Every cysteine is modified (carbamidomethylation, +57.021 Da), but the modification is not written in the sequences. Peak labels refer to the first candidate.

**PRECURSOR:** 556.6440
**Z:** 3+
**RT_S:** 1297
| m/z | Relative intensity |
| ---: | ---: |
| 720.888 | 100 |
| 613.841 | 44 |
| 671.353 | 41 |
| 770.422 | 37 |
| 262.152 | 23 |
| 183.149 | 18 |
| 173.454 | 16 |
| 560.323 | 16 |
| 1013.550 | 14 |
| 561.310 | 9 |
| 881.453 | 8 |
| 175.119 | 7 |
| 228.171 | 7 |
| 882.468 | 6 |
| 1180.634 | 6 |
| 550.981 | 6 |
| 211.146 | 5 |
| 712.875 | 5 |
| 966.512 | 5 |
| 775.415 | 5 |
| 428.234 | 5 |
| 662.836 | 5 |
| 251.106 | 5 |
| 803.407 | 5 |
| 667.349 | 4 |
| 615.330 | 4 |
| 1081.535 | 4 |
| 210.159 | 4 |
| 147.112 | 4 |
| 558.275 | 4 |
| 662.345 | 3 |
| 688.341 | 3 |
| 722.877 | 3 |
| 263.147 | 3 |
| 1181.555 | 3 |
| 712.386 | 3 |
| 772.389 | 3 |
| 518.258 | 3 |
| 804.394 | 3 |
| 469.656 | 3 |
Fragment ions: 720.888 (y14++), 613.841 (y12++), 671.353 (y13++), 770.422 (y15++), 262.152 (y2), 560.323 (y5), 1013.550 (y10), 175.119 (y1), 228.171 (b2), 550.981 (precursor-NH3+++), 211.146 (b2-NH3), 662.836 (y13-NH3++), 803.407 (y8), 210.159 (b2-H2O), 662.345 (y13-H2O++), 712.386 (y14-NH3++)
Proposed peptides: {"KVVN(+0.98)GRPIGADALNSR": "99%"}
Precursor error: -0.8 ppm | Intensity explained: 71% | Bond coverage: 9 of 15 | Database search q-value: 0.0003 | Taxon: Fusobacterium nucleatum | Measured neutral mass: 1666.910 Da | Stretches of unproven order: G5-R6, P7-I8, G9-D11, A12-N14

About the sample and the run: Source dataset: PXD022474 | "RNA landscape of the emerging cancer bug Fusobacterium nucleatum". The sample originates from Fusobacterium nucleatum subsp. nucleatum ATCC 23726. Sample details: strain: ATCC 23726. Digestion enzyme: trypsin. Acquisition details: instrument Orbitrap Fusion, fragmentation HCD.